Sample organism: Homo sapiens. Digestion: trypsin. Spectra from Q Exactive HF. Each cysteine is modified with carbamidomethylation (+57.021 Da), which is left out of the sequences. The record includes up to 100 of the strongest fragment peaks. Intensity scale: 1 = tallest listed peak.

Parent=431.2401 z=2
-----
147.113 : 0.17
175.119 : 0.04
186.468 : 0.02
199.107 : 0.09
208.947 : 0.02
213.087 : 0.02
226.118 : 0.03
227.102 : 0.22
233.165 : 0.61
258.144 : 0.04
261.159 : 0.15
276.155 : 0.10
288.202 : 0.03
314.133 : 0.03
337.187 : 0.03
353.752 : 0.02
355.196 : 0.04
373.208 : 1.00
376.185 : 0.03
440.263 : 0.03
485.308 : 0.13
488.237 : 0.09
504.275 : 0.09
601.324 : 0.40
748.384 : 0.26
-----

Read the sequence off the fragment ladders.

Precursor m/z = 431.2401, charge = 2+, neutral mass = 860.466 Da.

From the C-terminus, the y series, with water plus one proton (19.018) as its origin:
y1 147.113: +128.095 = K
y2 276.155: +129.042 = E
y3 373.208: +97.053 = P
y4 488.237: +115.029 = D
y5 601.324: +113.087 = L/I
y6 748.384: +147.060 = F
What remains between the final y ion and the whole peptide (MH+)? 113.09 = L/I

The matched peptide reads IFLDPEK and has a calculated mass of 860.464 Da. These steps cannot tell L from I.

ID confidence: confident
Peak identities: y1 +K at 147.113, y2 +E at 276.155, y3 +P at 373.208, y4 +D at 488.237, y5 +L at 601.324, y6 +F at 748.384, b2 +IF at 261.159, y2-H2O at 258.144, y3-H2O at 355.196, a2 at 233.165, int(PE-CO) at 199.107, int(DP) at 213.087, int(PE) at 227.102, int(FLD) at 376.185